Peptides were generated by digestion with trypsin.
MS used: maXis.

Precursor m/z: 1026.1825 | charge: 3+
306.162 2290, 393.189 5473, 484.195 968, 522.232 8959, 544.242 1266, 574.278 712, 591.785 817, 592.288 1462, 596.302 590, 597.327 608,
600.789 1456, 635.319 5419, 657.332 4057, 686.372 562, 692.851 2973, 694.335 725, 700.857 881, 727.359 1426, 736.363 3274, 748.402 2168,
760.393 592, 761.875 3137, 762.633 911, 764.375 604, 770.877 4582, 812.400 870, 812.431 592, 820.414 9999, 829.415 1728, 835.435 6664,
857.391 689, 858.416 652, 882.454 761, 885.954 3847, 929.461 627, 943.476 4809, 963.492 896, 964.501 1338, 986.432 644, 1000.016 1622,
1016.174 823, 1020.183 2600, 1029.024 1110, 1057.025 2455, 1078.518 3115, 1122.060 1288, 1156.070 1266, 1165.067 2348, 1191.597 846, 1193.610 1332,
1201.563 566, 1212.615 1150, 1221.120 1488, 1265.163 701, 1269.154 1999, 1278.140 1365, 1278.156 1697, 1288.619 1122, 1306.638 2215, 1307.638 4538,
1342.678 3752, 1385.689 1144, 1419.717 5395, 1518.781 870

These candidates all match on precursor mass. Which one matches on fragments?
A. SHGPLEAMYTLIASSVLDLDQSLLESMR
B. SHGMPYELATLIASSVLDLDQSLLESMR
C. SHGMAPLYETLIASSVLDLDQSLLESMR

Which one? C, SHGMAPLYETLIASSVLDLDQSLLESMR. Matched b and y fragment ions: 27 for A, 27 for B and 30 for C.

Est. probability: 99%
Peak labels: y2+ = 306.162, y3+ = 393.189, b5+ = 484.195, y4+ = 522.232, b10++ = 544.242, b11-H2O++ = 591.785, y10++ = 596.302, b11++ = 600.789, y5+ = 635.319, b12++ = 657.332, b13++ = 692.851, b7+ = 694.335, b14-H2O++ = 727.359, b14++ = 736.363, y6+ = 748.402, b15-H2O++ = 770.877, b16-H2O++ = 820.414, b16++ = 829.415, y7+ = 835.435, b8+ = 857.391, y16++ = 882.454, b17++ = 885.954, b18++ = 943.476, y8+ = 963.492, b9+ = 986.432, b19++ = 1000.016, prec-H2O+++ = 1020.183, y9+ = 1078.518, b22-H2O++ = 1156.070, b22++ = 1165.067, y10+ = 1191.597, b23-H2O++ = 1212.615, b24-H2O++ = 1269.154, b24++ = 1278.156, y11-H2O+ = 1288.619, y11+ = 1306.638, b25++ = 1342.678, y12+ = 1419.717, y13+ = 1518.781